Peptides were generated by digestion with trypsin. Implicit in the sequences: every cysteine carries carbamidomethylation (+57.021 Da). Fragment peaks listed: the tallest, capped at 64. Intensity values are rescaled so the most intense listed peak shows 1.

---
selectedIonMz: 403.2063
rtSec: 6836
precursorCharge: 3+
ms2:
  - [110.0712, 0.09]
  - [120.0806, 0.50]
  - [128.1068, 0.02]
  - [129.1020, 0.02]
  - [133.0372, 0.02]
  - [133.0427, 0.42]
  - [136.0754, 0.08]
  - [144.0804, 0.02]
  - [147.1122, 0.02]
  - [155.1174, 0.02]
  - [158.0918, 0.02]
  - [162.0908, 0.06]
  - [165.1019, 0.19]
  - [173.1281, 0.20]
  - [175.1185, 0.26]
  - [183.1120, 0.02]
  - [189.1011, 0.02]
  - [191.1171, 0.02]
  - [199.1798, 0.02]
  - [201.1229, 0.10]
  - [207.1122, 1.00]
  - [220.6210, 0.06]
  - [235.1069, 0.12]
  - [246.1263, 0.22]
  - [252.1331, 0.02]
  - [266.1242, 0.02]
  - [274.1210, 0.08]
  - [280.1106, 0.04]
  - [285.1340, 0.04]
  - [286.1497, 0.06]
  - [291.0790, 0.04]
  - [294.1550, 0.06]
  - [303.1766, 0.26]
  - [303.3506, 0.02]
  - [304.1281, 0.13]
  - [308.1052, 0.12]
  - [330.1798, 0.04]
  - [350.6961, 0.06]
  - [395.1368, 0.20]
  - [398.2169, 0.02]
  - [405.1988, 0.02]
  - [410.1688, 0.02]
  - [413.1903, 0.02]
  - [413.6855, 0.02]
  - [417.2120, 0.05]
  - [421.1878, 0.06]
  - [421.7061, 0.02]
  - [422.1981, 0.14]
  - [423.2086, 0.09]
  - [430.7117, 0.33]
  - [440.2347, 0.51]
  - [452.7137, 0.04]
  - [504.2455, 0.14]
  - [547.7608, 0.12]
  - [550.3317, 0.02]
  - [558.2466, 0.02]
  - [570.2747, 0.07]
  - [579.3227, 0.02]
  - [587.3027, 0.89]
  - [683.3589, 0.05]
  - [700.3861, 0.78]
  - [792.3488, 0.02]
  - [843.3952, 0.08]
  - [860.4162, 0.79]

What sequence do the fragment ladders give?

The precursor appears at m/z 403.2063 with charge 3+; its neutral mass is 1206.597 Da.

y series, reading in from the C-terminus, initial value water plus a proton (19.018):
y1 175.1185: +156.1007 = R
y2 303.1766: +128.0581 = Q
y3 440.2347: +137.0581 = H
y4 587.3027: +147.0680 = F
y5 700.3861: +113.0834 = L/I
y6 860.4162: +160.0301 = C(+57.02)
Whole peptide (MH+) minus the last y ion: 347.19 = a gap, not read here

Partial sequence: [gap 347.19]CLFHQR. L is written for L/I.

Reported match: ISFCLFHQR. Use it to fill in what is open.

Gap 347.19 -> ISF (347.185)
Calculated mass 1206.597 Da; observed 1206.597 Da.

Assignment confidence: 99%
Fragment matches:
| m/z | ion |
|---|---|
| 110.07 | imm H |
| 120.08 | imm F |
| 133.04 | imm C(cam) |
| 158.09 | y1-17 |
| 173.13 | a2 |
| 175.12 | y1 |
| 183.11 | b2-18 |
| 201.12 | b2 |
| 207.11 | internal-SF-28 |
| 220.62 | y3(2+) |
| 235.11 | internal-SF |
| 246.13 | internal-CL-28 |
| 266.12 | internal-HQ |
| 274.12 | internal-CL |
| 280.11 | internal-FC-28 |
| 285.13 | internal-FH |
| 286.15 | y2-17 |
| 294.16 | y4(2+) |
| 303.18 | y2 |
| 308.11 | internal-FC |
| 330.18 | b3-18 |
| 350.70 | y5(2+) |
| 395.14 | internal-SFC |
| 398.22 | internal-LFH |
| 413.19 | internal-FHQ |
| 421.19 | internal-FCL |
| 422.20 | y6-17(2+) |
| 423.21 | y3-17 |
| 430.71 | y6(2+) |
| 440.23 | y3 |
| 504.25 | y7(2+) |
| 547.76 | y8(2+) |
| 558.25 | internal-CLFH |
| 570.27 | y4-17 |
| 587.30 | y4 |
| 683.36 | y5-17 |
| 700.39 | y5 |
| 843.40 | y6-17 |
| 860.42 | y6 |